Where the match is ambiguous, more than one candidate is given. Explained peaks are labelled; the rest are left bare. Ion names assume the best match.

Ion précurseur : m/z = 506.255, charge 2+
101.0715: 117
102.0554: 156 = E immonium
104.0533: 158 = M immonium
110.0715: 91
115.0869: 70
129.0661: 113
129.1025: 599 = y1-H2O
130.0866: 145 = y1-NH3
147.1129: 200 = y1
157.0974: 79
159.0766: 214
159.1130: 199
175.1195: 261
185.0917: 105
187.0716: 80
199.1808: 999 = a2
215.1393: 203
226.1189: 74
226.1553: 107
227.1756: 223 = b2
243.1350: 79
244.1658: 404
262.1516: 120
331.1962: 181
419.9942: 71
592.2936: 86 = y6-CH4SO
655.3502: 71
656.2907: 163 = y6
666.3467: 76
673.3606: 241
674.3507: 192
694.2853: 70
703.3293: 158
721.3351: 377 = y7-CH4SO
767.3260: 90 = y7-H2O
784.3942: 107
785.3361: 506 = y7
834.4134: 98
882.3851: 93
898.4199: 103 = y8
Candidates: {"IIETM[+15.9949]SSSK": "99%"}
Mods: oxidation on M5; Chemical formula: C41H74N10O17S; Calculated monoisotopic mass: 1010.4954 Da; Cleavages seen: 4 of 8; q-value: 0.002; Stretches of unproven order: T4-S8

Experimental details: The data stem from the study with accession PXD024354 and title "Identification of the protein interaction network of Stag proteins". Derived from Homo sapiens. Conditions of this sample: strain: HCT116 RAD21-mAID-mClover OsTIR1; material: chromatin-bound protein immunoprecipitate. Proteins were subjected to digestion with trypsin. The data come from Q Exactive. These are deconvoluted peaks, so an ion of higher charge, the precursor included, can appear at its 1+ m/z.